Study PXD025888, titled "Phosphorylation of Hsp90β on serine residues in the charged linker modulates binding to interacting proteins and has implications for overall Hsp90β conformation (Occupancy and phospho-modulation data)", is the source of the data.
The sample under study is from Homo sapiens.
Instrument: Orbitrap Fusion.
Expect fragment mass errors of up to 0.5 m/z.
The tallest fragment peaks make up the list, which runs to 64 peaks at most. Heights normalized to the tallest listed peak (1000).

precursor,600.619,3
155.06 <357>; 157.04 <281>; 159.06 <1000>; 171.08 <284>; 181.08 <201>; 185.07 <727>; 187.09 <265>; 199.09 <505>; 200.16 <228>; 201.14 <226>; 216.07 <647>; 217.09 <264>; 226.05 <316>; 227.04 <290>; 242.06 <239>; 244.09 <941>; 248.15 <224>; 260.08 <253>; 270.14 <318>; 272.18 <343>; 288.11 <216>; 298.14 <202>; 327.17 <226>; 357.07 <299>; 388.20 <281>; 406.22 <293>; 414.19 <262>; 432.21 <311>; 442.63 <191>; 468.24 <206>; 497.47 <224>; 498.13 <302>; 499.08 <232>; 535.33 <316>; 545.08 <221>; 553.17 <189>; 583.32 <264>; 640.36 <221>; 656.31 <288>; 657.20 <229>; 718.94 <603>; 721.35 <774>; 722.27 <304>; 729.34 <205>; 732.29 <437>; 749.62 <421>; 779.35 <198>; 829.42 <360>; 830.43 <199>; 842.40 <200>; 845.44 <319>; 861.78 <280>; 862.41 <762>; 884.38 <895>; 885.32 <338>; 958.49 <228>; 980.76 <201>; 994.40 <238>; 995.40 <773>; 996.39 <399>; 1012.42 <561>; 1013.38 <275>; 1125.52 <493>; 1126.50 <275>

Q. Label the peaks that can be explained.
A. 155.06 y1, 270.14 y2, 406.22 y3, 535.33 y4, 721.35 y6, 884.38 y7, 442.63 y7++, 1012.42 y8, 1125.52 y9, 656.31 y10++, 779.35 y13++, 244.09 b2, 226.05 b2-H2O, 216.07 a2, 388.20 b4 or y3-H2O, 159.06 imm(W), 722.27 y6 isotope, 885.32 y7 isotope, 1013.38 y8 isotope, 1126.50 y9 isotope

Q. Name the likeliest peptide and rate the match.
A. {"NESGTWIQYGEEK[Label:13C(6)15N(2)]DK[Label:13C(6)15N(2)]": 0.99}

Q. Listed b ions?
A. b2.